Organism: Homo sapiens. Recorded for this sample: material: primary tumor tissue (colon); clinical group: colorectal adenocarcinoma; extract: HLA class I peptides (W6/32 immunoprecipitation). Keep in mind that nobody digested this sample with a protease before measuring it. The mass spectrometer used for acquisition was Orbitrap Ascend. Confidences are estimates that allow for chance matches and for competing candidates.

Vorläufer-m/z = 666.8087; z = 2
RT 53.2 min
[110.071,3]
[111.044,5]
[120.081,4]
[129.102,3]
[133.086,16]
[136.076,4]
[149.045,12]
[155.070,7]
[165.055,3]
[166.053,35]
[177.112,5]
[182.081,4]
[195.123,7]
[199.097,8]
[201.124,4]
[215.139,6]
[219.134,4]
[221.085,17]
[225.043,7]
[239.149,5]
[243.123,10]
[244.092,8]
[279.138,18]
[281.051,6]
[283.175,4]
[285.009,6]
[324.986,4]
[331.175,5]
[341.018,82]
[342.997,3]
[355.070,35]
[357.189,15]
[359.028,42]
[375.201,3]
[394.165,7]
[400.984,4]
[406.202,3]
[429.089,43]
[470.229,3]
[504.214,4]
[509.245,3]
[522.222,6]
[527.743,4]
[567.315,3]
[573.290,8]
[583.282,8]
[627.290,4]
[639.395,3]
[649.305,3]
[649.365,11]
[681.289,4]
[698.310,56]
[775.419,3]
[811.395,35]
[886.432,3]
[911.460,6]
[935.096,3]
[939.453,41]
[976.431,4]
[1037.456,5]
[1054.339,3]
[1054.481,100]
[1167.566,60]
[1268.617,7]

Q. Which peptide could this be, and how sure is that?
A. REAPEDIQDLM(ox)
Estimated confidence: very high, 99%

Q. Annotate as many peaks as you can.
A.
y1	166.05
y2	279.14
y3	394.17
y4	522.22
y8	976.43
b3	357.19
b5	583.28
b6	698.31
b7	811.40
b7^2	406.20
b8	939.45
b8^2	470.23
b9	1054.48
b9^2	527.74
b10	1167.57
y2-CH4SO	215.14
y4-H2O	504.21
b6-NH3	681.29
b9-NH3	1037.46
a8	911.46
int(QD)	244.09

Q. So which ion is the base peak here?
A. The peak at m/z 1054.481 is the ion b9, which here means the first 9 residues (REAPEDIQD), charge 1+.

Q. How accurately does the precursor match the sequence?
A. Referenced to the computed m/z of 666.8086, the error is +0.1 ppm.

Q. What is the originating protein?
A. GTPase IMAP family member 4 (GIMAP4, Q9NUV9), residues 169 to 179.